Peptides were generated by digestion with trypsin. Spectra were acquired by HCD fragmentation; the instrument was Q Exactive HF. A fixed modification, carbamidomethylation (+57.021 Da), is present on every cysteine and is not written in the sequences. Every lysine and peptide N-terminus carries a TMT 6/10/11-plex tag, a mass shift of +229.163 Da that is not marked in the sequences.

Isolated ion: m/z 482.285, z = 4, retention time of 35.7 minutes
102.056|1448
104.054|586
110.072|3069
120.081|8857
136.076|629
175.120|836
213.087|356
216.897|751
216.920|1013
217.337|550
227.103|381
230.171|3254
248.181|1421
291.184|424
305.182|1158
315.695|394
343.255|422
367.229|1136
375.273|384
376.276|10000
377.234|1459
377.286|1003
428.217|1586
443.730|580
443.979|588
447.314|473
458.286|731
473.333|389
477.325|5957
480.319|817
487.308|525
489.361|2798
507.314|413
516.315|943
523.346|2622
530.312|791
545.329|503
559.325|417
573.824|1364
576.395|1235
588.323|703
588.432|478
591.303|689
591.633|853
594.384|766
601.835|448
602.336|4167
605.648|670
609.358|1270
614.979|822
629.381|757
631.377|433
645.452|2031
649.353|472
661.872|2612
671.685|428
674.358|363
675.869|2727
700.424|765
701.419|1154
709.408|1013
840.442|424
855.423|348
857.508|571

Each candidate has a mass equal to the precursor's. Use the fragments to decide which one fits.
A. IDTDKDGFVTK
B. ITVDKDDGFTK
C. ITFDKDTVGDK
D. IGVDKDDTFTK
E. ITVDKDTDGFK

Candidate A.

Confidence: 99%
Labelled peaks: imm F at 120.081; cleaved tag at 230.171; b1 at 343.255; y1 at 376.276; b2 at 458.286; y2 at 477.325; b5^2 at 516.315; internal KDG at 530.312; b3 at 559.325; b6^2 at 573.824; y3 at 576.395; internal DKD at 588.323; b7^2 at 602.336; b4 at 674.358; b8^2 at 675.869